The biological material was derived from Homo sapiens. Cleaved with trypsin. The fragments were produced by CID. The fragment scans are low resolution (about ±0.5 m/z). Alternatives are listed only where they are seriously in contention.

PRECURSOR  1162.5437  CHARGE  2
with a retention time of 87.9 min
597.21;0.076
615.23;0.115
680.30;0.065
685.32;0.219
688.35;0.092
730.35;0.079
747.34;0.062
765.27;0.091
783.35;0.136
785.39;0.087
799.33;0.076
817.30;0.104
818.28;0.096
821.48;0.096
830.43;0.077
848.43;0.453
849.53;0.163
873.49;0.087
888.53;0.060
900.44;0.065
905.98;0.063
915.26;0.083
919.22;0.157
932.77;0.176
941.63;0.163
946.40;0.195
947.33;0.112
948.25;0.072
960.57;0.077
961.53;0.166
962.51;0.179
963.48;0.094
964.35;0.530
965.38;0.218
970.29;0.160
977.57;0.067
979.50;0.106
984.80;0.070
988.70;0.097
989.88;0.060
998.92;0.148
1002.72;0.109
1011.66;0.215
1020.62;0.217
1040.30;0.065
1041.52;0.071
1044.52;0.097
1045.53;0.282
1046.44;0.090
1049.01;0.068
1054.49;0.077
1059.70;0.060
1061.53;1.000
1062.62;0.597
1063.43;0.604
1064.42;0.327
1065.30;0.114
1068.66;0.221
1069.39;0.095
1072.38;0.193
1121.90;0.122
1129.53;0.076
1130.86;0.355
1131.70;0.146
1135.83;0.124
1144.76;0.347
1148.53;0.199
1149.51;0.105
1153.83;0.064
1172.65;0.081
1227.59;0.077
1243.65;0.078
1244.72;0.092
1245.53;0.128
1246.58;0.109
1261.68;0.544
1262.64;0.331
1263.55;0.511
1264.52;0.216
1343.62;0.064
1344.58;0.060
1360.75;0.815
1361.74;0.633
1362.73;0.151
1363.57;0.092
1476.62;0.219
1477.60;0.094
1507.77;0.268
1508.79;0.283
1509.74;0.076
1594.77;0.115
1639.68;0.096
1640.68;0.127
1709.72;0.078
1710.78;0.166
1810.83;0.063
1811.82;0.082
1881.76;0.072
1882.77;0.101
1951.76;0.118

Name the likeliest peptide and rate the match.
STGKPTLYNVSLVM(ox)SDTAGTCY
Estimated confidence: almost certain

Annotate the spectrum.
| m/z | ion |
|---|---|
| 597.21 | y6-18 |
| 615.23 | y6 |
| 685.32 | b7 |
| 730.35 | y7 |
| 799.33 | y8-18 |
| 817.30 | y8 |
| 830.43 | b8-18 |
| 848.43 | b8 |
| 849.53 | b8 iso1 |
| 905.98 | b17^2 |
| 941.63 | b18^2 |
| 962.51 | b9 |
| 963.48 | b9 iso1 |
| 964.35 | y9 |
| 965.38 | y9 iso1 |
| 1020.62 | b20^2 |
| 1044.52 | b10-17 |
| 1061.53 | b10 |
| 1062.62 | b10 iso1 |
| 1063.43 | y10 |
| 1064.42 | y10 iso1 |
| 1068.66 | y20^2 |
| 1148.53 | b11 |
| 1149.51 | b11 iso1 |
| 1243.65 | b12-18 |
| 1244.72 | b12-17 |
| 1245.53 | y12-18 |
| 1246.58 | y12-18 iso1 |
| 1261.68 | b12 |
| 1262.64 | b12 iso1 |
| 1263.55 | y12 |
| 1264.52 | y12 iso1 |
| 1343.62 | b13-17 |
| 1360.75 | b13 |
| 1361.74 | b13 iso1 |
| 1476.62 | y14 |
| 1477.60 | y14 iso1 |
| 1507.77 | b14 |
| 1508.79 | b14 iso1 |
| 1594.77 | b15 |
| 1639.68 | y15 |
| 1709.72 | b16 |
| 1810.83 | b17 |
| 1811.82 | b17 iso1 |

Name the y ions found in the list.
y6, y7, y8, y9, y10, y12, y14, y15 and y20.